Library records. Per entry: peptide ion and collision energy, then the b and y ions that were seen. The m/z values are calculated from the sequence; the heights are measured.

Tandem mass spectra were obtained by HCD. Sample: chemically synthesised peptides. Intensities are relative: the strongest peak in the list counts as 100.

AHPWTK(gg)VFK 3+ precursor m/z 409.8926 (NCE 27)
-----
147.11 , 25 (y1+)
197.13 , 1 (y3++)
209.10 , 100 (b2+)
294.18 , 37 (y2+)
297.15 , 1 (b5++)
306.16 , 2 (b3+)
368.72 , 1 (y5++)
393.25 , 23 (y3+)
418.21 , 4 (b6++)
467.75 , 1 (b7++)
492.24 , 5 (b4+)
510.29 , 34 (y7++)
593.28 , 4 (b5+)
635.39 , 11 (y4+)
736.44 , 16 (y5+)
835.42 , 3 (b6+)
922.51 , 13 (y6+)
-----

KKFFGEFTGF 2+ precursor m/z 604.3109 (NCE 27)
-----
166.09 , 86 (y1+)
223.11 , 100 (y2+)
257.20 , 14 (b2+)
324.16 , 42 (y3+)
404.27 , 20 (b3+)
442.74 , 8 (b7++)
471.22 , 15 (y4+)
493.26 , 21 (b8++)
521.77 , 38 (b9++)
551.33 , 25 (b4+)
600.27 , 3 (y5+)
608.36 , 9 (b5+)
657.29 , 7 (y6+)
737.40 , 35 (b6+)
804.36 , 8 (y7+)
884.47 , 58 (b7+)
951.42 , 7 (y8+)
985.51 , 70 (b8+)
1042.54 , 46 (b9+)
1079.52 , 13 (y9+)
-----

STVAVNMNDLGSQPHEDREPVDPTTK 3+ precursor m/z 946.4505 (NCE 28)
-----
189.09 , 8 (b2+)
248.16 , 10 (y2+)
288.16 , 24 (b3+)
359.19 , 41 (b4+)
446.26 , 100 (y4+)
458.26 , 3 (b5+)
561.29 , 3 (y5+)
712.34 , 3 (y12++)
757.41 , 3 (y7+)
760.87 , 20 (y13++)
776.36 , 3 (b15++)
868.42 , 3 (y15++)
896.93 , 19 (y16++)
953.47 , 24 (y17++)
1010.98 , 17 (y18++)
1042.55 , 8 (y9+)
1068.00 , 34 (y19++)
1133.52 , 19 (y20++)
1190.55 , 75 (y21++)
1196.55 , 10 (b22++)
1240.08 , 31 (y22++)
1275.60 , 25 (y23++)
1520.73 , 10 (y13+)
-----

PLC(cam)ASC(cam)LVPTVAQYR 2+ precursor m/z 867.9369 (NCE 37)
-----
175.12 , 9 (y1+)
211.14 , 19 (b2+)
338.18 , 4 (y2+)
371.17 , 26 (b3+)
442.21 , 8 (b4+)
466.24 , 4 (y3+)
529.24 , 5 (b5+)
537.28 , 8 (y4+)
636.35 , 3 (y5+)
689.27 , 5 (b6+)
737.39 , 3 (y6+)
802.36 , 2 (b7+)
834.45 , 100 (y7+)
933.52 , 29 (y8+)
1046.60 , 20 (y9+)
1206.63 , 19 (y10+)
1293.66 , 31 (y11+)
1364.70 , 18 (y12+)
1524.73 , 16 (y13+)
1637.81 , 2 (y14+)
-----

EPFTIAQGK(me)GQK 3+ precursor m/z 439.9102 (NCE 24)
-----
147.11 , 3 (y1+)
266.17 , 2 (y5++)
330.20 , 8 (y6++)
365.71 , 87 (y7++)
422.26 , 76 (y8++)
472.78 , 93 (y9++)
531.32 , 8 (y5+)
546.31 , 100 (y10++)
594.84 , 2 (y11++)
659.38 , 6 (y6+)
730.42 , 15 (y7+)
843.50 , 3 (y8+)
-----

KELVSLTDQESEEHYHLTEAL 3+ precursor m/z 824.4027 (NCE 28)
-----
132.10 , 51 (y1+)
203.14 , 57 (y2+)
258.14 , 31 (b2+)
332.18 , 15 (y3+)
371.23 , 44 (b3+)
433.23 , 19 (y4+)
470.30 , 56 (b4+)
546.31 , 8 (y5+)
557.33 , 11 (b5+)
670.41 , 27 (b6+)
680.34 , 33 (b12++)
683.37 , 16 (y6+)
771.46 , 19 (b7+)
793.36 , 12 (y13++)
813.39 , 28 (b14++)
846.44 , 15 (y7+)
886.49 , 27 (b8+)
894.92 , 27 (b15++)
901.40 , 24 (y15++)
963.45 , 100 (b16++)
983.49 , 19 (y8+)
1001.46 , 49 (y17++)
1014.55 , 12 (b9+)
1019.99 , 47 (b17++)
1050.99 , 13 (y18++)
1070.51 , 20 (b18++)
1107.53 , 23 (y19++)
1112.54 , 15 (y9+)
1135.03 , 31 (b19++)
1143.59 , 13 (b10+)
1170.55 , 21 (b20++)
1328.61 , 13 (y11+)
-----

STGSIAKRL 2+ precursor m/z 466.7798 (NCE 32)
-----
132.10 , 3 (y1+)
189.09 , 25 (b2+)
246.11 , 4 (b3+)
288.20 , 6 (y2+)
300.71 , 4 (y5++)
333.14 , 7 (b4+)
344.23 , 8 (y6++)
372.74 , 32 (y7++)
401.23 , 7 (b8++)
416.30 , 11 (y3+)
423.26 , 24 (y8++)
487.34 , 51 (y4+)
600.42 , 25 (y5+)
687.45 , 21 (y6+)
744.47 , 100 (y7+)
845.52 , 4 (y8+)
-----